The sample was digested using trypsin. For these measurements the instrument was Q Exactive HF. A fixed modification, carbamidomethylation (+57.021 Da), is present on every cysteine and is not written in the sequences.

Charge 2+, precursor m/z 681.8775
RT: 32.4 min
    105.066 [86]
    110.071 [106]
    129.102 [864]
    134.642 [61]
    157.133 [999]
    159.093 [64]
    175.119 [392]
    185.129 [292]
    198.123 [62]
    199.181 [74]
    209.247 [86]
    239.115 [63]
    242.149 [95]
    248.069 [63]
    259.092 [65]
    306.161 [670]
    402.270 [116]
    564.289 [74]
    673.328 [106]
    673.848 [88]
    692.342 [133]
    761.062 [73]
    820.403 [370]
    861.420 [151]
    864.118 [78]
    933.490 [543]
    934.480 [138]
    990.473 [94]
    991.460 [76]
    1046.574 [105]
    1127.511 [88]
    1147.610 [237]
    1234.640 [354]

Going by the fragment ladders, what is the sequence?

A neutral mass of 1361.740 Da follows from the precursor at m/z 681.8775 with charge 2+.

y-ion ladder, read starting at the C-terminus, from H2O plus a proton (19.018):
y1 175.119: +156.101 = R
y ion 564.289: +389.170 = an unresolved gap
y ion 692.342: +128.053 = Q
y ion 820.403: +128.061 = Q
y ion 933.490: +113.087 = L/I
y ion 1046.574: +113.084 = L/I
y ion 1147.610: +101.036 = T
y ion 1234.640: +87.030 = S
Remainder from the last y ion to MH+: 128.11 = K

That gives KSTLLQQ<389.170>R; these steps do not settle the rest. Each L may be isoleucine.

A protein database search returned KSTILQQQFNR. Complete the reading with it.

Gap 389.170 -> QFN (389.170)
Peptide mass: 1361.742 Da (calculated).

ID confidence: 99%
Assignments: y1 = 175.119; y4 = 564.289; y5 = 692.342; y6 = 820.403; y7 = 933.490; y8 = 1046.574; y9 = 1147.610; y10 = 1234.640; b2-18 = 198.123